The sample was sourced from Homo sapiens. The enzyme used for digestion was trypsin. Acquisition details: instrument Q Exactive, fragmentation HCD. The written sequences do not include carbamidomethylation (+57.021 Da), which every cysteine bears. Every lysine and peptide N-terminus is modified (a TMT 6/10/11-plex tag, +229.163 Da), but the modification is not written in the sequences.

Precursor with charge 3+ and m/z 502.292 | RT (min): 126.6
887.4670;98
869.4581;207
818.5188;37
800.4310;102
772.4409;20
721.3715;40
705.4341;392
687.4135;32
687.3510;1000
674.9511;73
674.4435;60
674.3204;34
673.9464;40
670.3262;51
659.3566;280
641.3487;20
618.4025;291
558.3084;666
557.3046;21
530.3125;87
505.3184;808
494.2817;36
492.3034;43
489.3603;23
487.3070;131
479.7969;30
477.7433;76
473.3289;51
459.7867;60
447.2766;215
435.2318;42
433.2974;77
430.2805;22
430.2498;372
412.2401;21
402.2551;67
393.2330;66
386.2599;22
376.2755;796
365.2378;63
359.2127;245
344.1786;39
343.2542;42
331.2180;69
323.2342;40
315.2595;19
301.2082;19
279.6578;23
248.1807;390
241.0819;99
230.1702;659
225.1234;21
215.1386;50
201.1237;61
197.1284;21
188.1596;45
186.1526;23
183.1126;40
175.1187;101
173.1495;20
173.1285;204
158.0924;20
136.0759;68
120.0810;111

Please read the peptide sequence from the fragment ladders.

Precursor record: m/z 502.292 | charge 3+ | neutral mass 1503.854 Da.

With water plus a proton (19.018) as the starting point, the y ladder from the C-terminus reads:
y1 376.2755: +357.2577 = K(+229.16)
y2 505.3184: +129.0429 = E
y3 618.4025: +113.0841 = L/I
y4 705.4341: +87.0316 = S
y5 818.5188: +113.0847 = L/I
From the final y ion to the whole peptide (MH+): 686.34 = an unassigned stretch

Reading the b ions from the N-terminus, with a proton (1.007) as the start:
b1 359.2127: +358.2054 = E with the terminal +229.16
b2 430.2498: +71.0371 = A
b3 558.3084: +128.0586 = Q
b4 687.3510: +129.0426 = E
b5 800.4310: +113.0800 = L/I
b6 887.4670: +87.0360 = S
The last b ion falls 599.38 short of MH+ minus water, which corresponds to an unassigned stretch

The peptide EAQELSLEK is the match, with a theoretical mass of 1503.855 Da. These steps cannot tell L from I.

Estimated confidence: 0.99
Marked peaks:
173.13	internal LS-CO
183.11	internal LS-H2O
201.12	internal LS
230.17	cleaved tag
331.22	a1
359.21	b1
376.28	y1
402.26	a2
412.24	b2-H2O
430.25	b2
487.31	y2-H2O
505.32	y2
530.31	a3
558.31	b3
618.40	y3
659.36	a4
670.33	b4-NH3
687.35	b4
705.43	y4
772.44	a5
800.43	b5
818.52	y5
869.46	b6-H2O
887.47	b6